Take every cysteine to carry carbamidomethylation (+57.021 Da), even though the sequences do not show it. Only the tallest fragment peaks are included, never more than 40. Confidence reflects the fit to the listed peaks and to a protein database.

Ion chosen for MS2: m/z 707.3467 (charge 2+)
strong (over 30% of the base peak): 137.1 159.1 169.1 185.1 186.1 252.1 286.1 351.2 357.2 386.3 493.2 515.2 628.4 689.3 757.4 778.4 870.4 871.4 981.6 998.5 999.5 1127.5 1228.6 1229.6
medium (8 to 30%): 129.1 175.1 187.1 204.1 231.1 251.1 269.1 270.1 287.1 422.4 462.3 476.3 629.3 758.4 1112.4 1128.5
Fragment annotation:
y1	185.1
y3	386.3
y4	515.2
y5	628.4
y6	757.4
y7	870.4
y8	998.5
y9	1127.5
y10	1228.6
b2	186.1
b3	287.1
b2-NH3	169.1
b3-H2O	269.1
y5 M+1	629.3
y6 M+1	758.4
y7 M+1	871.4
y8 M+1	999.5
y9 M+1	1128.5
Leading candidate: GQTEQLELENSR(+10) (confident)
Modifications: a heavy SILAC label on R12
Monoisotopic mass: 1412.6771 Da
Mass error: +1.2 ppm
Explained intensity: 55%
Backbone bonds with an ion: 9 of 11
Taxon: Homo sapiens
Measured neutral mass: 1412.679 Da
Order not shown by the fragments: G1-Q2, N10-S11

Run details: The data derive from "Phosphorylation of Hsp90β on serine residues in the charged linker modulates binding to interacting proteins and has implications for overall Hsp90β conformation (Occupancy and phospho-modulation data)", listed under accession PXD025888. The sample under study is from Homo sapiens. Instrument for these spectra: Orbitrap Fusion. Low-resolution MS/MS; allow 0.5 m/z on fragment masses.